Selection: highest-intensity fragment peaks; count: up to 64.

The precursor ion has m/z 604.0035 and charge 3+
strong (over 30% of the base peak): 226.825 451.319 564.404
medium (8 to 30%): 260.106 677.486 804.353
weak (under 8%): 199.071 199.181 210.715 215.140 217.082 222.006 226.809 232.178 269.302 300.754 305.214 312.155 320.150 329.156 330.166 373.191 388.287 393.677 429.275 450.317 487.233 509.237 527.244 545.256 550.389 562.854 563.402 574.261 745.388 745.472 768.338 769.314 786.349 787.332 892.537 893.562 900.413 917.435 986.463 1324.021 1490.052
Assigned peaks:
451.32 y1
564.40 y2
677.49 y3
893.56 y5
260.11 b2
373.19 b3
487.23 b4
574.26 b5
804.35 b7
917.44 b8
786.35 b7-H2O
787.33 b7-NH3
900.41 b8-NH3
986.46 b9-H2O
199.07 SE-H2O internal
217.08 SE internal
312.16 EIS-H2O internal
330.17 EIS internal
305.21 whole tag
Top hit: MQLNSTEISELIK[+304.2071]
Match confidence: 0.99
Mods: a TMTpro tag on K13
Chemical formula: C72[13C]7H137N17[15N]2O26S
Error: +0.5 ppm
Bond coverage: 9 of 12
Precursor neutral mass: 1808.989 Da
Order not fixed by the main ion series: M1-Q2, T6-E7, S9-E10

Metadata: The peptides come from proteins digested with trypsin. MS used: Orbitrap Fusion Lumos.